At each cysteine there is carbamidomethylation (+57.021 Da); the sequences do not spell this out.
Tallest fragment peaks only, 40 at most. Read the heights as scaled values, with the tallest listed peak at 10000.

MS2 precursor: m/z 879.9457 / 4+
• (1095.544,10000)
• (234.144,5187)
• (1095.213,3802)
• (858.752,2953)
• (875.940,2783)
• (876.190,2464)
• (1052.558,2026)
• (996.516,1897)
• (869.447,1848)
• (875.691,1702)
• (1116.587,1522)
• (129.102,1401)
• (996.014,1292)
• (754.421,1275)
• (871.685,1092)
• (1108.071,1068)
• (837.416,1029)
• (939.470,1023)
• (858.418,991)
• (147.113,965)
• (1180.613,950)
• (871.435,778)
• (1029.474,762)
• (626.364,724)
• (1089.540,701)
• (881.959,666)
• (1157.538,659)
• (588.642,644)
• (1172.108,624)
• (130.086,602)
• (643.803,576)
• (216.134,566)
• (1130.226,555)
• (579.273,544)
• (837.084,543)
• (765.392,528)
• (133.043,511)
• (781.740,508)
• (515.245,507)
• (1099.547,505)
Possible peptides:
1. LQRDLQDCQQQLLDEQSTRLRLAMEVDSK: 0.90
Mods: only the fixed ones
Chemical formula: C144H246N46O52S2
Calculated mass: 3515.7461 Da
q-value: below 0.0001
Residues whose order the peaks leave open: L1-L5, E15-D27
Matched peaks: 1095.544 -> b27+++ isotope | 234.144 -> y2 | 1095.213 -> b27+++ | 875.940 -> precursor-NH3++++ isotope | 876.190 -> precursor-NH3++++ 2nd isotope | 1052.558 -> y18++ | 996.516 -> y17++ isotope | 869.447 -> b7 | 875.691 -> precursor-NH3++++ | 1116.587 -> y19++ | 129.102 -> y1-H2O | 996.014 -> y17++ | 754.421 -> b6 | 1108.071 -> y19-NH3++ | 939.470 -> y16++ | 147.113 -> y1 | 1180.613 -> y20++ | 1029.474 -> b8 | 626.364 -> b5 | 881.959 -> y15++ | 1157.538 -> b9 | 1172.108 -> y20-NH3++ | 130.086 -> y1-NH3 | 216.134 -> y2-H2O | 579.273 -> b9++ | 133.043 -> Imm-C(cam) | 515.245 -> b8++

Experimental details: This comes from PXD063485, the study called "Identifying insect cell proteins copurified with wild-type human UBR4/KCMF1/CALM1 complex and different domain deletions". The origin of the sample is Trichoplusia ni. Proteins were cut into peptides with trypsin. For these measurements the instrument was Orbitrap Exploris 480 and fragmentation was done by HCD.